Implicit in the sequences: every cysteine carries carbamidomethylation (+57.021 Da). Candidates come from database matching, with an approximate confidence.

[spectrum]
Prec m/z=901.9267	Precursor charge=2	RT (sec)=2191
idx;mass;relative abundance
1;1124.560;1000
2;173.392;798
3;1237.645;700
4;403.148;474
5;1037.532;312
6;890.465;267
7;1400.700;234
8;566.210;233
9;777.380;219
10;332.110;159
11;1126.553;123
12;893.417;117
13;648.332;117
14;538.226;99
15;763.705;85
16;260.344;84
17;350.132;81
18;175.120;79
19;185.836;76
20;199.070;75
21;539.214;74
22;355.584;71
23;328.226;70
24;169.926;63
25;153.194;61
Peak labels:
y1	175.120
b2-H2O	199.070
b3	332.110
b4	403.148
b5	566.210
y5	648.332
y6	777.380
y7	890.465
precursor-NH3++	893.417
y8	1037.532
y9	1124.560
y10	1237.645
y11	1400.700
Best candidate: DTDAYLSFLEESEKR (99%)
Modifications: none
Elemental formula: C78H119N19O30
Bonds covered: 9 of 14
Observed mass: 1801.839 Da
Order not shown by the fragments: D1-D3, E11-K14

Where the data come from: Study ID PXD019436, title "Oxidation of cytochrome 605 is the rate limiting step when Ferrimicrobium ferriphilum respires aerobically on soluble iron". organism=Ferrimicrobium acidiphilum DSM 19497. Sample conditions: run type: fraction series; strain: DSM 19497; material: cells; fraction: basic reverse phase fraction 07. The sample was digested using trypsin. Fragmentation was carried out by HCD, with Orbitrap Fusion as the instrument.